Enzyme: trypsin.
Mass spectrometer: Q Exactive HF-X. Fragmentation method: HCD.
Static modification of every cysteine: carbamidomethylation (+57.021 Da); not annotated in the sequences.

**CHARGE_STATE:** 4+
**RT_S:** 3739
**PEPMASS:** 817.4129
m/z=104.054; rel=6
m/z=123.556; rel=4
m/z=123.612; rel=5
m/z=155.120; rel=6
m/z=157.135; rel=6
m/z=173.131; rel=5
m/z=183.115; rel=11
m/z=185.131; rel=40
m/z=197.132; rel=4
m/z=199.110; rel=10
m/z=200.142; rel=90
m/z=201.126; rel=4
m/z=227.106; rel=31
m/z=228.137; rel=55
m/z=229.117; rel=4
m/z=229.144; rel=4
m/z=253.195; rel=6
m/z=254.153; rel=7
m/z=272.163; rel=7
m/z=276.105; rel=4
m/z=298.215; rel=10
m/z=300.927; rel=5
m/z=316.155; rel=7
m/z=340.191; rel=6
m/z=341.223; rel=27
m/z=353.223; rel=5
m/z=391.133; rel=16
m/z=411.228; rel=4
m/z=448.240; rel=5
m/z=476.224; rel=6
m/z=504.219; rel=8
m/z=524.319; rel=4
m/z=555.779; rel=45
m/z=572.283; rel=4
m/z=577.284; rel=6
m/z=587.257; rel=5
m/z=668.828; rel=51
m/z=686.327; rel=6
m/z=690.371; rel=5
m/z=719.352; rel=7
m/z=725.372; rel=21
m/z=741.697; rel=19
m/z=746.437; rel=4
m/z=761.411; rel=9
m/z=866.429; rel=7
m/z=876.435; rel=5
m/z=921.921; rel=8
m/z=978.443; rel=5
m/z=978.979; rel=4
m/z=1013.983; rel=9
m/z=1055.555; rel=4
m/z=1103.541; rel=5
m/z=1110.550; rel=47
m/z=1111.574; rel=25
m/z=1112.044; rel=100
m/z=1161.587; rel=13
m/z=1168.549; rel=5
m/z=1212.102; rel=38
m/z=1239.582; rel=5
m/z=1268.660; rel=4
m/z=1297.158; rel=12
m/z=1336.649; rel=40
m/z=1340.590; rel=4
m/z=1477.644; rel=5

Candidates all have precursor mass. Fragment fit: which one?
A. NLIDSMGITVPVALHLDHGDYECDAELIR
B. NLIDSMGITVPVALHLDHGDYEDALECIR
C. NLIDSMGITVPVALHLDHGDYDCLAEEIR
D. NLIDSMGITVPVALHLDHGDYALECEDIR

Choose B, NLIDSMGITVPVALHLDHGDYEDALECIR. Ion matches (b and y): 13 for A, 15 for B, 12 for C and 12 for D.

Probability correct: 0.99
What each peak is: 448.24 y3, 577.28 y4, 690.37 y5, 761.41 y6, 876.44 y7, 1168.55 y9, 1340.59 y11, 921.92 y15++, 1013.98 y17++, 1112.04 y19++, 741.70 y19+++, 1161.59 y20++, 1212.10 y21++, 1297.16 y23++, 228.14 b2, 341.22 b3, 200.14 a2, 157.14 internal AL-CO, 173.13 internal TV-CO, 183.12 internal TV-H2O, 185.13 internal AL, 197.13 internal VP, 201.13 internal TV, 254.15 internal GIT-H2O, 272.16 internal GIT, 276.11 internal SMG, 316.16 internal IDS, 391.13 internal DSMG, 104.05 immonium M